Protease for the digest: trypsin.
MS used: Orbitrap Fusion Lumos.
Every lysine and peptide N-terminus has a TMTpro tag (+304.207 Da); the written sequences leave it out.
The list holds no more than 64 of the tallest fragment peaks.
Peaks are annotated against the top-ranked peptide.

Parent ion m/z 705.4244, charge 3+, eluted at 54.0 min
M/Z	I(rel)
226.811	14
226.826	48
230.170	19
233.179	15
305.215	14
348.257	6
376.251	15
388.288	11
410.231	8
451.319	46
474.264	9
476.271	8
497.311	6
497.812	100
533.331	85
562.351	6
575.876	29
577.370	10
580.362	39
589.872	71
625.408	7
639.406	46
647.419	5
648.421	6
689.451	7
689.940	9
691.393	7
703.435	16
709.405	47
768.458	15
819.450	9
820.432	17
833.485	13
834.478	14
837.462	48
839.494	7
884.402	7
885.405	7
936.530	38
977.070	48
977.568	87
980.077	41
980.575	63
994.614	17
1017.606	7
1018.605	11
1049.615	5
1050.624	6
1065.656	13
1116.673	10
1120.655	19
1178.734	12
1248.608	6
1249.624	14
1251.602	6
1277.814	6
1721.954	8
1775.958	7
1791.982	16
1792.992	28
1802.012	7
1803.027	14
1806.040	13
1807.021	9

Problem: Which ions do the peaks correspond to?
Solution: 305.215 is whole tag | 348.257 is a1 | 376.251 is b1 | 410.231 is y4-H2O++ | 451.319 is y1 | 497.812 is b4++ | 533.331 is b5++ | 562.351 is y2-H2O | 580.362 is y2 | 589.872 is b6++ | 639.406 is b7++ | 691.393 is y3-H2O | 703.435 is b8++ | 709.405 is y3 | 819.450 is y4-H2O | 820.432 is y4-NH3 | 837.462 is y4 | 936.530 is y5 | 994.614 is b4 | 1049.615 is y6 | 1050.624 is y6 M+1 | 1065.656 is b5 | 1120.655 is y7 | 1178.734 is b6 | 1277.814 is b7

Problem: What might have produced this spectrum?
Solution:
- AKADAIVQEEK, probability 99%

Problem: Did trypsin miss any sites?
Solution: After K2; 1 in total.